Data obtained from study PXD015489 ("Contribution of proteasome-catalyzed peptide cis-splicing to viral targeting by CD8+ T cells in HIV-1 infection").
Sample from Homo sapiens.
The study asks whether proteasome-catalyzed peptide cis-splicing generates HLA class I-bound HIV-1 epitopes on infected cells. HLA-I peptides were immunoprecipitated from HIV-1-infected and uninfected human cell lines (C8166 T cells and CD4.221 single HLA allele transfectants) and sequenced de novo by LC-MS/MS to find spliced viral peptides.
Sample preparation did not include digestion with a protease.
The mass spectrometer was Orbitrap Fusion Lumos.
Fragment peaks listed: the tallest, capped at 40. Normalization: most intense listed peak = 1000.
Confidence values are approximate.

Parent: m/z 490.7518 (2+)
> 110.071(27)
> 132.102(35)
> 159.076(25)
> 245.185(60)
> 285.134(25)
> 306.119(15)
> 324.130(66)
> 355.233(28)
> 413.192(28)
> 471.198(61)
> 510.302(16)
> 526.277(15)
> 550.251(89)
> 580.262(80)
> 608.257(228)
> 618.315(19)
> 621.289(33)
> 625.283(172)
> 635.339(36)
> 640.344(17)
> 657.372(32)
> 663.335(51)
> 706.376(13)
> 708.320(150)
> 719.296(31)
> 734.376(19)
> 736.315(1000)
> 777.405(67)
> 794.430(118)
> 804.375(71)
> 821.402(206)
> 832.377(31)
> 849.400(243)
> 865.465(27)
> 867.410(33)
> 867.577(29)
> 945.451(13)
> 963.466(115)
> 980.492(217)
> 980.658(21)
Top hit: DAHFHQLL
Assignment confidence: 99%
Modifications: none; Elemental formula: C45H65N13O12; Monoisotopic mass: 979.4876 Da; Precursor mass error: +1.5 ppm; Bond coverage: 7 of 7; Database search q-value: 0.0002; Species: Homo sapiens
Peak labels: 736.315 [b6] | 849.400 [b7] | 608.257 [b5] | 980.492 [precursor] | 821.402 [a7] | 708.320 [a6] | 794.430 [y6] | 550.251 [internal HFHQ] | 580.262 [a5] | 777.405 [y6-NH3] | 324.130 [b3] | 471.198 [b4] | 245.185 [y2] | 132.102 [y1] | 657.372 [y5] | 832.377 [b7-NH3] | 355.233 [y3-H2O] | 413.192 [internal FHQ] | 865.465 [y7] | 110.071 [Imm-H] | 159.076 [a2] | 285.134 [internal HF] | 640.344 [y5-NH3] | 510.302 [y4] | 306.119 [b3-H2O] | 526.277 [internal FHQL]